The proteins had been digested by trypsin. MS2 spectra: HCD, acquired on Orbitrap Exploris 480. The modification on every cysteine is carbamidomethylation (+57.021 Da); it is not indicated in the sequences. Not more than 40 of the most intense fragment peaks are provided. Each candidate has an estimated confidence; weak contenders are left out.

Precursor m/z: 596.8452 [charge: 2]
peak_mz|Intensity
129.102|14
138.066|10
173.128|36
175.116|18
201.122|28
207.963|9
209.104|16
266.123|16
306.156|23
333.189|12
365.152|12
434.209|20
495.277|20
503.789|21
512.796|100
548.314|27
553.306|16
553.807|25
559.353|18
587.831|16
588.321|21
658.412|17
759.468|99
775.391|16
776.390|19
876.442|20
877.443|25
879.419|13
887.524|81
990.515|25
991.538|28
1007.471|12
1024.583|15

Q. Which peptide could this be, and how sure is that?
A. PAHQTVIITGR
Estimated confidence: secure

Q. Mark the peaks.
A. {"512.796": "y9++", "759.468": "y7", "887.524": "y8", "173.128": "int. TV-CO", "201.122": "int. TV", "548.314": "y10++", "306.156": "b3", "588.321": "precursor-NH3++", "503.789": "y9-H2O++", "434.209": "b4", "175.116": "y1", "559.353": "y5", "658.412": "y6", "587.831": "precursor-H2O++", "266.123": "int. HQ", "209.104": "int. AH", "1024.583": "y9", "333.189": "y3"}

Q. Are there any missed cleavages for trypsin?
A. There are none.

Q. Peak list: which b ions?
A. b3 and b4.